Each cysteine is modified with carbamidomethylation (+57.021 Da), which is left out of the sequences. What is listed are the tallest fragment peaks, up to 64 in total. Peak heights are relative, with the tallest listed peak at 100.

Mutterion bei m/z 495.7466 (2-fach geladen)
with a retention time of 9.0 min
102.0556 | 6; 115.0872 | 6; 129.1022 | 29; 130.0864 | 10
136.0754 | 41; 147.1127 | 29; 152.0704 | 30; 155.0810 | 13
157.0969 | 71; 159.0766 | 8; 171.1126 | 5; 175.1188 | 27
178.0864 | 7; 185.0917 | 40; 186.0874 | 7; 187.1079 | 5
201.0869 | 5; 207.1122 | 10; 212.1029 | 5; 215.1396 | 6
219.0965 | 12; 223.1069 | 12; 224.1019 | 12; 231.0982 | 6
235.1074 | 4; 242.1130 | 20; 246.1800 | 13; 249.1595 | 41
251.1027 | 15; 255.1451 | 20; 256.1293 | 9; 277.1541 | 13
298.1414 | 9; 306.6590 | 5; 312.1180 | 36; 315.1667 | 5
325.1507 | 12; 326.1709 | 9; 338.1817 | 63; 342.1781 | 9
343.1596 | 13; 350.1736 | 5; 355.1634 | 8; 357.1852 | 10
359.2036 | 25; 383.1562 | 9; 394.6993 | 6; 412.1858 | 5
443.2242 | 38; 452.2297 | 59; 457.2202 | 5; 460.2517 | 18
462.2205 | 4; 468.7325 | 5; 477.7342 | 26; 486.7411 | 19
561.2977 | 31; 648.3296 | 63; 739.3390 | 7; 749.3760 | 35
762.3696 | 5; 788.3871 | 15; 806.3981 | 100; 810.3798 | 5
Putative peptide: SPGTSTTPSR
Match confidence: 0.99
Also possible: none found
Error: +0.9 ppm
Explained intensity: 54%
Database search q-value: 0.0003
Species: Marchantia polymorpha
Neutral mass: 989.479 Da
Order not shown by the fragments: P8-S9
Peak identities: 155.08 is internal PG | 157.10 is a2+ | 159.08 is internal GT | 175.12 is y1+ | 185.09 is b2+ | 224.10 is b3-H2O+ | 242.11 is b3+ | 256.13 is internal PGT | 315.17 is a4+ | 325.15 is b4-H2O+ | 342.18 is y3-NH3+ | 343.16 is b4+ | 359.20 is y3+ | 394.70 is y8-H2O++ | 412.19 is b5-H2O+ | 443.22 is y4-NH3+ | 452.23 is y9++ | 460.25 is y4+ | 486.74 is p-H2O++ | 561.30 is y5+ | 648.33 is y6+ | 749.38 is y7+ | 788.39 is y8-H2O+ | 806.40 is y8+

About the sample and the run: Species: Marchantia polymorpha. The sample: run type: fraction series; material: thallus with rhizoids; pooled conditions: Tak-1, Tak-2, Mpfer-1, Mpmri-1; extract: strong cation exchange fractionation; fraction: SCX fraction 5. Proteins were subjected to digestion with trypsin. Mass spectrometer: Q Exactive Plus. Fragmentation method: HCD.